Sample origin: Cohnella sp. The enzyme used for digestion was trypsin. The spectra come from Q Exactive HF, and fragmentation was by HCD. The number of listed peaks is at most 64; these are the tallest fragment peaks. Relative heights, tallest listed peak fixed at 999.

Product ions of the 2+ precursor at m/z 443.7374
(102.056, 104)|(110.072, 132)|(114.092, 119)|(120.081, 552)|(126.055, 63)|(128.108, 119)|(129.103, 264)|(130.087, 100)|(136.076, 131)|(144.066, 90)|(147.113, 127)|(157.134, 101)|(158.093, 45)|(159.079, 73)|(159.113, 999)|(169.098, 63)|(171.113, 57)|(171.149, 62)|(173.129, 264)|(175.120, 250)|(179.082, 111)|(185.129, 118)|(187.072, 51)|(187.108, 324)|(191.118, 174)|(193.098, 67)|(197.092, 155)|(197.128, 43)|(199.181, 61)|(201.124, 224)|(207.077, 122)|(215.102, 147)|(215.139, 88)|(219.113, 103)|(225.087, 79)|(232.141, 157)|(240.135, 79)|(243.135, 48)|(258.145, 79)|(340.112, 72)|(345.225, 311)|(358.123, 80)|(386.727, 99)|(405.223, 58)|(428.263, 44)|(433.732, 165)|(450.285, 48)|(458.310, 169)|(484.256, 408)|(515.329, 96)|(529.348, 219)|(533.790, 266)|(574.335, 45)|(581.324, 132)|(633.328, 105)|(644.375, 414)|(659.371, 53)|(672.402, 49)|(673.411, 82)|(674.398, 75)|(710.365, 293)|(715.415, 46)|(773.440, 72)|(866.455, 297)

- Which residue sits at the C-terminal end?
  R, arginine.

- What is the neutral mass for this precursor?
  Taking the proton mass 1.00728 off the m/z and then multiplying by 2 gives 885.460 Da.

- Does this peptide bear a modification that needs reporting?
  Yes. Mods: acetylation on the N-terminus.

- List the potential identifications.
  (+42.01)-EADAILGR, probable, 85% / anything else, unlikely, 15%

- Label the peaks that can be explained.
  175.12 y1; 232.14 y2; 345.23 y3; 458.31 y4; 529.35 y5; 644.38 y6; 715.42 y7; 358.12 b3; 158.09 y1-NH3; 225.09 b2-H2O; 340.11 b3-H2O; 144.07 a1; 215.10 a2; 102.06 imm(E)